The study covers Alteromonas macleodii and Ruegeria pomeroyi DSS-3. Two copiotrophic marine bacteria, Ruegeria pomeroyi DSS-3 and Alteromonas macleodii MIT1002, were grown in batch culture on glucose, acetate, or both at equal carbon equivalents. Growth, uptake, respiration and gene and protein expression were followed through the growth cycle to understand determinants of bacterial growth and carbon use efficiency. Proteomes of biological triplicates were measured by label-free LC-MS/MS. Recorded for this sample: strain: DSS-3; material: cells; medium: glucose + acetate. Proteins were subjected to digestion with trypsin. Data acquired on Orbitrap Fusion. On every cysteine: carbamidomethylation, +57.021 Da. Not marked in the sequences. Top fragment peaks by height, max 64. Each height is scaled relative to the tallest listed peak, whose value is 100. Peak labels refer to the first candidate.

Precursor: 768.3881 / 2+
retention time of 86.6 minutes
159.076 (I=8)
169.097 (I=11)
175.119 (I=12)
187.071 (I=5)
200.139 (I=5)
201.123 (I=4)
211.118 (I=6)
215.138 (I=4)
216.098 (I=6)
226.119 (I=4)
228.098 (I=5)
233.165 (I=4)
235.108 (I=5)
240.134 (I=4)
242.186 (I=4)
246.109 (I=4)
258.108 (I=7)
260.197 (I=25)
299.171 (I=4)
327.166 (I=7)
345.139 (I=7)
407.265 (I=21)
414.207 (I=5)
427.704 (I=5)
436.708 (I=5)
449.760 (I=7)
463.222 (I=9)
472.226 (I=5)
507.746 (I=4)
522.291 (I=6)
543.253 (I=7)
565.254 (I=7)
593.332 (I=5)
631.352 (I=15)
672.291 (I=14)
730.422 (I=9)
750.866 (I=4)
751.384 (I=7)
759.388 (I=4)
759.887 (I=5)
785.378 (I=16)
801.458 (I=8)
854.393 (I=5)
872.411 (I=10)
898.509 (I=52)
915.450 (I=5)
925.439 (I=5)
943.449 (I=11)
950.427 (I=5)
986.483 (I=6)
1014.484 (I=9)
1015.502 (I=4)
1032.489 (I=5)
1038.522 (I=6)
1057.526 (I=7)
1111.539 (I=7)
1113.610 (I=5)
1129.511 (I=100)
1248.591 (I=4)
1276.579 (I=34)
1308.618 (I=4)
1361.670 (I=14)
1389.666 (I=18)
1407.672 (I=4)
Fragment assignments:
b11 1129.511
b12 1276.579
y2 260.197
y3 407.265
b13 1389.666
b7 785.378
a13 1361.670
b6 672.291
b9 943.449
b8 872.411
b9-H2O(2+) 463.222
b10 1014.484
b11(2+) 565.254
internal SAAD 345.139
internal AAD 258.108
b5 543.253
y4 522.291
b2-NH3 211.118
a10 986.483
a9 915.450
b8-H2O(2+) 427.704
b8-H2O 854.393
p-H2O(2+) iso1 759.887
y5 593.332
b9-H2O 925.439
b4 414.207
b8(2+) 436.708
internal GE 187.071
b9(2+) 472.226
y2-H2O 242.186
p-H2O(2+) 759.388
a12 1248.591
y12 1308.618
internal LS 201.123
b10(2+) 507.746
Call: ARGEEELSAADFLK, 99%
Bond coverage: 11 of 13 | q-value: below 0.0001 | From protein: FeS assembly ATPase SufC (sufC, Q5LRV5) | Protein's organism: Ruegeria pomeroyi | Measured neutral mass: 1534.762 Da | Residues whose order the peaks leave open: A1-R2, G3-E4
Looks chimeric with: TGSVAQASTLTGLSQPAVSQQLR, charge 3, m/z 767.41; its peaks: b2 159.076, y1 175.119, b3 246.109, y5 631.352, y6 730.422, y7 801.458, y8 898.509